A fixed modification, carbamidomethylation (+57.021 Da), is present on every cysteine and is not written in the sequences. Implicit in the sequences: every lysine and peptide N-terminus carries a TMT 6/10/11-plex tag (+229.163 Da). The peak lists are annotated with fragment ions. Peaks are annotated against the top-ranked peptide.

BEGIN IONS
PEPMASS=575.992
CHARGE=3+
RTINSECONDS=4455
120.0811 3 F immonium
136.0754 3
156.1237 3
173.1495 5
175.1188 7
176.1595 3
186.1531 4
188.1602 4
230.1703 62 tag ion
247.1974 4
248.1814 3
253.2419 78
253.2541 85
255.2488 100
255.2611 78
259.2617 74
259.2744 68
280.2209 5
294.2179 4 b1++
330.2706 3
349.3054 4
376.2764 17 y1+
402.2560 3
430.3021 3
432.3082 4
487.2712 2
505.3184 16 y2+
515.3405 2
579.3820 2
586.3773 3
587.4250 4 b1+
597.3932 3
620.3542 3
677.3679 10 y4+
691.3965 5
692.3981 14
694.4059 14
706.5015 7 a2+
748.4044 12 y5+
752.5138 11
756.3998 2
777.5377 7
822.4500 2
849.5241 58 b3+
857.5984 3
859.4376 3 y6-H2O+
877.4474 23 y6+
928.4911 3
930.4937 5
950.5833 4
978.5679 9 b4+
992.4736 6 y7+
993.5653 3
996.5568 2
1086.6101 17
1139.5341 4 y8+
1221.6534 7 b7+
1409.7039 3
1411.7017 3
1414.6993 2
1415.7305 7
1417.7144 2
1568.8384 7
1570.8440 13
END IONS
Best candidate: KFN[Deamidated]EAGDEK
Est. probability: 99%
Could also be: none
Measured neutral mass: 1724.954 Da; Order not shown by the fragments: G6-D7

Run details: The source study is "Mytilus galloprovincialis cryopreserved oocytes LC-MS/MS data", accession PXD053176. The biological material was derived from Mytilus galloprovincialis. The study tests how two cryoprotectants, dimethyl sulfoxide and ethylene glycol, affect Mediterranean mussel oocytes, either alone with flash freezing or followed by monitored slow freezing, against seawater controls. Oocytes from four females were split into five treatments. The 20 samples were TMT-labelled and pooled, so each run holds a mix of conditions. Conditions of this sample: material: oocytes; multiplexed conditions: seawater control, DMSO 1.5 M, ethylene glycol 1.5 M, each cryoprotectant with flash freezing or monitored slow freezing; fraction: 4. Proteolysis: trypsin. Acquisition was done on LTQ Orbitrap Elite.